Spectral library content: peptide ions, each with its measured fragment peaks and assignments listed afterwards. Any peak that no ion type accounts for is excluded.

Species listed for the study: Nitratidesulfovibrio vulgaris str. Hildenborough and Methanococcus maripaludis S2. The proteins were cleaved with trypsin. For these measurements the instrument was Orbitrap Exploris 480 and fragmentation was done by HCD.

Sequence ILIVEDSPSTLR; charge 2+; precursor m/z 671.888
102.055/161 E immonium
175.120/239 y1
199.181/468 a2
227.176/891 b2
340.261/223 b3
573.344/151 y5
643.345/106 y6-17
660.372/383 y6
775.397/337 y7
904.441/875 y8
1003.510/1000 y9
1116.592/540 y10
How sure: very high, 99%